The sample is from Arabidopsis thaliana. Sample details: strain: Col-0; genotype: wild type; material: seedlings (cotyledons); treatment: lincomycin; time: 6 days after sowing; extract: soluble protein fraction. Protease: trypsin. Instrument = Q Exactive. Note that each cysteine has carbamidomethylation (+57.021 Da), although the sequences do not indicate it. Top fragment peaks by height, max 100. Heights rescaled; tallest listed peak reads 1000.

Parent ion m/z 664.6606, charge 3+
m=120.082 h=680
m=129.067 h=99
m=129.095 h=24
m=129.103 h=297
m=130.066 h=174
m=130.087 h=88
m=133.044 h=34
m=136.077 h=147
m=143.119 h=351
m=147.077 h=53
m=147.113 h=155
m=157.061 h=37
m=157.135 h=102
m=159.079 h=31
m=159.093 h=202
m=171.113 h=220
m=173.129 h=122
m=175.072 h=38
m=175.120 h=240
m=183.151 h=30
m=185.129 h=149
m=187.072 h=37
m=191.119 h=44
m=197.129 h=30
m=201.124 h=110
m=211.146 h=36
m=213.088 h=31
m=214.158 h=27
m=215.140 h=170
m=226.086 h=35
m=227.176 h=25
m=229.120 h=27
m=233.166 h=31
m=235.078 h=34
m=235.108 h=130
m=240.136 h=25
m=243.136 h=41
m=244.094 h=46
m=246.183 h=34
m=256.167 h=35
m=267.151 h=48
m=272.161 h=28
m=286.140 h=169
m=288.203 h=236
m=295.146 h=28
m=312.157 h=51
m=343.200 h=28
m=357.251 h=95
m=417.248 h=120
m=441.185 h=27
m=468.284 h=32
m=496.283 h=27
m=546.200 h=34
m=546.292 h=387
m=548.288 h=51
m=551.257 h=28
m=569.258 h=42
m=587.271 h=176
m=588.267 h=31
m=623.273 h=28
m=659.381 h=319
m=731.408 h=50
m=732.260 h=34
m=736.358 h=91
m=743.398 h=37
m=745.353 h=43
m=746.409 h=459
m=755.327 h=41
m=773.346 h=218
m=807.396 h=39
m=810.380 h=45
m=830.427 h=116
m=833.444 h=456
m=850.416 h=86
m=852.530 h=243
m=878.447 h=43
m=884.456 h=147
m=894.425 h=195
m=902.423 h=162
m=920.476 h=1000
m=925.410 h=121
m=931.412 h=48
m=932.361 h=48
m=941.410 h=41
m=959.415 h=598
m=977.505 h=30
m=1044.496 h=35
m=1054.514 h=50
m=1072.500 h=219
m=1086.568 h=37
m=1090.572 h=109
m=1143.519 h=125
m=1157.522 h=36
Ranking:
- KVDEDWEGISSSLEEIR, probability 0.99
Formula: C85H134N22O33 | Cleavages seen: 13 of 16 | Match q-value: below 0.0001 | Measured neutral mass: 1990.960 Da
Interpreted peaks: 143.119 [int(GI-CO)]; 147.077 [int(SS-CO)]; 157.061 [int(SS-H2O)]; 159.079 [int(EG-CO)]; 159.093 [W immonium]; 171.113 [int(GI)]; 173.129 [int(IS-CO)]; 175.072 [int(SS)]; 175.120 [y1]; 187.072 [int(EG)]; 201.124 [int(IS)]; 211.146 [b2-NH3]; 215.140 [int(LE-CO)]; 243.136 [int(LE)]; 288.203 [y2]; 343.200 [b3]; 417.248 [y3]; 546.292 [y4]; 569.258 [b5-H2O]; 587.271 [b5]; 659.381 [y5]; 745.353 [a6]; 746.409 [y6]; 773.346 [b6]; 833.444 [y7]; 920.476 [y8]; 941.410 [b8-H2O]; 959.415 [b8]; 1072.500 [b9]; 1090.572 [y10]